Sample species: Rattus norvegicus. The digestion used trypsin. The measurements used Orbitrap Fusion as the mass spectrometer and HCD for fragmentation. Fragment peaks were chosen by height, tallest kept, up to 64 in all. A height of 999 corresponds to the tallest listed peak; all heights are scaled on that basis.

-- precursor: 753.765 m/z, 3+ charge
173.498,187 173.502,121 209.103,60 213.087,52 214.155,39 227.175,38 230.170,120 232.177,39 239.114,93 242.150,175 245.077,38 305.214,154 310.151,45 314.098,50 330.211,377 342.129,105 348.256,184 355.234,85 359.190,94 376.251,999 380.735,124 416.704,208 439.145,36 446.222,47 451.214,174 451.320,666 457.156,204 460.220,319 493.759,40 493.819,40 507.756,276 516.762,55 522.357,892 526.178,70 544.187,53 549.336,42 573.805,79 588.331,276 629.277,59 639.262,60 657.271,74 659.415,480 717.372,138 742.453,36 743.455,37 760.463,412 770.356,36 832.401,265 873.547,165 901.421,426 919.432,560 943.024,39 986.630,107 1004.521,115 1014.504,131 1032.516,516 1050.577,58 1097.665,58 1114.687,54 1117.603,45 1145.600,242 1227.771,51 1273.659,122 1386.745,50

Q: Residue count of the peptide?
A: Residue count: 15.

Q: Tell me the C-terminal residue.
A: Residue: lysine (K).

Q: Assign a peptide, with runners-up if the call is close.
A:
#1 [+304.2071]-APDEDSLIQLLTHAK[+304.2071] 0.99

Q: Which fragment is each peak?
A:
int. HA: 209.103
int. PD: 213.087
int. IQ-CO: 214.155
int. LI: 227.175
int. TH: 239.114
int. IQ: 242.150
int. DE: 245.077
whole tag: 305.214
int. THA: 310.151
y3 2+: 330.211
int. PDE: 342.129
a1: 348.256
int. LIQ: 355.234
b1: 376.251
y4 2+: 380.735
y1: 451.320
int. PDED: 457.156
y6 2+: 493.819
y2: 522.357
int. PDEDS: 544.187
y7-NH3 2+: 549.336
b3: 588.331
int. PDEDSL: 657.271
y3: 659.415
b4: 717.372
y4-H2O: 742.453
y4: 760.463
b5: 832.401
y5: 873.547
b6-H2O: 901.421
b6: 919.432
y6: 986.630
a7: 1004.521
b7-H2O: 1014.504
b7: 1032.516
y7-NH3: 1097.665
y7: 1114.687
a8: 1117.603
b8: 1145.600
y8: 1227.771
b9: 1273.659
b10: 1386.745

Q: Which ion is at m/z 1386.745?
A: m/z 1386.745 is labelled b10, which refers to the first 10 residues (APDEDSLIQL), charge 1+.

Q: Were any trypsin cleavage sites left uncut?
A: None present.

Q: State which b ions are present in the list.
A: b1, b3, b4, b5, b6, b7, b8, b9 and b10.